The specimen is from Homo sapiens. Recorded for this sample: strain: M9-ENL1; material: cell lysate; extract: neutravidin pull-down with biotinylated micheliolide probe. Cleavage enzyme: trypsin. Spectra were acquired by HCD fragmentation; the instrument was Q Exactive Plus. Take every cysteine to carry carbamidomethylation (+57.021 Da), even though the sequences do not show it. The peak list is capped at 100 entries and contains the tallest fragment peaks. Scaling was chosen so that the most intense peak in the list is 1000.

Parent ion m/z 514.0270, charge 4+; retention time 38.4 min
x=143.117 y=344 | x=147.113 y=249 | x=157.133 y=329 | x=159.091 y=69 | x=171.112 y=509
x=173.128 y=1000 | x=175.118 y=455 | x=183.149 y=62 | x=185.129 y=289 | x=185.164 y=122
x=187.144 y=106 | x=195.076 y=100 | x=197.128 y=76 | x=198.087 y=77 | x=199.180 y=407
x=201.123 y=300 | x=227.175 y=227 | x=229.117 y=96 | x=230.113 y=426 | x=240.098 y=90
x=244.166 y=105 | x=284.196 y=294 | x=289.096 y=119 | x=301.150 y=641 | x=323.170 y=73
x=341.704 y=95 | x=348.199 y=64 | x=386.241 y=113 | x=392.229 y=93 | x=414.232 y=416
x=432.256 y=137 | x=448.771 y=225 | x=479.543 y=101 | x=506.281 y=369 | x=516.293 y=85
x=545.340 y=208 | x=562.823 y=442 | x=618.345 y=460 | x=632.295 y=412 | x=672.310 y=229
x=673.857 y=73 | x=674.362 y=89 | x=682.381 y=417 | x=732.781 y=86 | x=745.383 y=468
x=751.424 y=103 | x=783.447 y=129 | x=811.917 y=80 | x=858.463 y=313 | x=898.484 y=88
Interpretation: TQAIVCQQLDLTHLKER
Match confidence: confident, 99%
Not ruled out: none in contention
Modified residues: only the fixed ones
Calculated mass: 2052.0786 Da
Precursor mass error: +0.1 ppm
Share of listed intensity explained: 39%
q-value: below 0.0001
Source protein: ATP-binding cassette sub-family E member 1 (ABCE1, P61221)
Organism: Homo sapiens
Observed mass: 2052.079 Da
Assigned peaks: {"301.15": "b3", "618.35": "y10-NH3^2+", "175.12": "y1", "562.82": "y9^2+", "230.11": "b2", "414.23": "b4", "506.28": "y8^2+", "284.20": "int(AIV)", "448.77": "y7^2+", "545.34": "y4", "432.26": "y3", "783.45": "y6", "386.24": "a4", "341.70": "y5^2+", "392.23": "y6^2+", "811.92": "y13-NH3^2+"}